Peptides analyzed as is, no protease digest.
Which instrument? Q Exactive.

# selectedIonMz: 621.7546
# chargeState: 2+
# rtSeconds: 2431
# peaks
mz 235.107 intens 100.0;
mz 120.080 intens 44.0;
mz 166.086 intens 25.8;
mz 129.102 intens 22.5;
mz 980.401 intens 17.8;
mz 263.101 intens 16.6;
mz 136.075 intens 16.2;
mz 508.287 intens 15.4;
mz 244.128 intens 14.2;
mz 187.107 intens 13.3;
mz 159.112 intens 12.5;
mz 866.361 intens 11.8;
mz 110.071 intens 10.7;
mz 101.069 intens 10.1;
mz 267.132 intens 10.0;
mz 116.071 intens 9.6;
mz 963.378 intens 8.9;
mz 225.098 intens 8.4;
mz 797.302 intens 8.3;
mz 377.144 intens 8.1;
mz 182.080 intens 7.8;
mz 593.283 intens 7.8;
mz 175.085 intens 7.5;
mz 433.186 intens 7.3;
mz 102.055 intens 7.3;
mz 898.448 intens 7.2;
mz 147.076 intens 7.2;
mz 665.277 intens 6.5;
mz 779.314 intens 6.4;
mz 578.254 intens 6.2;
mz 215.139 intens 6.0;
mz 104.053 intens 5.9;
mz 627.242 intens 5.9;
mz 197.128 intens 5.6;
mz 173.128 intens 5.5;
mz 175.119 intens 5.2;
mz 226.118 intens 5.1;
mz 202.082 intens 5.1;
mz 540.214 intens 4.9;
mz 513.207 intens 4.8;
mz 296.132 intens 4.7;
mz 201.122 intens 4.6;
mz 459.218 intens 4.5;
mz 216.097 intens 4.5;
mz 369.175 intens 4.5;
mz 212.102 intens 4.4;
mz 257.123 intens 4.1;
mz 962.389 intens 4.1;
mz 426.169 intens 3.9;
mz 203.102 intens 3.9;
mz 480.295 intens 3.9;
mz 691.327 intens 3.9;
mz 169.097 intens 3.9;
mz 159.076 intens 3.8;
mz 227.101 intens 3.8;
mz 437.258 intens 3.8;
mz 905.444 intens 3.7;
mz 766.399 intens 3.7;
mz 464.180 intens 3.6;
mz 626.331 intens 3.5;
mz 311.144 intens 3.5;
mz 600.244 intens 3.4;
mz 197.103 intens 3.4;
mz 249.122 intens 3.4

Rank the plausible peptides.
1) DFNSNSHSSTF, 0.99

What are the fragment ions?
a2 (235.107), F immonium (120.080), y1 (166.086), y9 (980.401), b2 (263.101), y8 (866.361), H immonium (110.071), y2 (267.132), y9-17 (963.378), internal SH (225.098), b3 (377.144), y5 (578.254), internal NS (202.082), y9-18 (962.389), internal SNSH (426.169), b4 (464.180), internal SH-28 (197.103), y2-18 (249.122)